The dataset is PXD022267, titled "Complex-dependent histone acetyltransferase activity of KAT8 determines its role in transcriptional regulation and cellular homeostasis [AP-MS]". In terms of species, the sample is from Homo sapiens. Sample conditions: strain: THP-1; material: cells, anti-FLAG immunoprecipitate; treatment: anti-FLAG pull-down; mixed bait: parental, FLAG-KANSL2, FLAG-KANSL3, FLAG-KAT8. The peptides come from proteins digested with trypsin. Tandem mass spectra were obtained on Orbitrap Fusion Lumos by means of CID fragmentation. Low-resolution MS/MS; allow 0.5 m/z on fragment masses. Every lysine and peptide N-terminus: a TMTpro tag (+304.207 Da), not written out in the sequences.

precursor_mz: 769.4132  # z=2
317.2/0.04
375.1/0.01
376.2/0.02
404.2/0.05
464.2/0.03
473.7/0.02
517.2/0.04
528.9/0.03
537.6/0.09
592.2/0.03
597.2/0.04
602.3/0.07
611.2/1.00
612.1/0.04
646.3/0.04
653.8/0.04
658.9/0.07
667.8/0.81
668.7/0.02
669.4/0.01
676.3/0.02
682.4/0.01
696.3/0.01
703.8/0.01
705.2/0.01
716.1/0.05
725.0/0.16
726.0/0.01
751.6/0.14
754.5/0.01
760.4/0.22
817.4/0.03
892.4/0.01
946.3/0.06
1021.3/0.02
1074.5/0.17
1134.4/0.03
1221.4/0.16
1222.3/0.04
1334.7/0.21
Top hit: VLEGNEQFINA
Conf.: high
Theoretical neutral mass: 1536.8109 Da; Precursor error: +0.6 ppm; Residues whose order the peaks leave open: G4-E6, N10-A11
Matched peaks:
317.2/0.04 <y3>
375.1/0.01 <?>
376.2/0.02 <a1>
404.2/0.05 <b1>
464.2/0.03 <y4>
473.7/0.02 <?>
517.2/0.04 <b2>
528.9/0.03 <?>
537.6/0.09 <?>
592.2/0.03 <y5>
597.2/0.04 <?>
602.3/0.07 <?>
611.2/1.00 <?>
612.1/0.04 <?>
646.3/0.04 <b3>
653.8/0.04 <?>
658.9/0.07 <?>
667.8/0.81 <?>
668.7/0.02 <?>
669.4/0.01 <?>
676.3/0.02 <?>
682.4/0.01 <?>
696.3/0.01 <?>
703.8/0.01 <?>
705.2/0.01 <?>
716.1/0.05 <?>
725.0/0.16 <?>
726.0/0.01 <?>
751.6/0.14 <?>
754.5/0.01 <?>
760.4/0.22 <parent-H2O++>
817.4/0.03 <?>
892.4/0.01 <?>
946.3/0.06 <b6>
1021.3/0.02 <y9>
1074.5/0.17 <b7>
1134.4/0.03 <y10>
1221.4/0.16 <b8>
1222.3/0.04 <b8 iso1>
1334.7/0.21 <b9>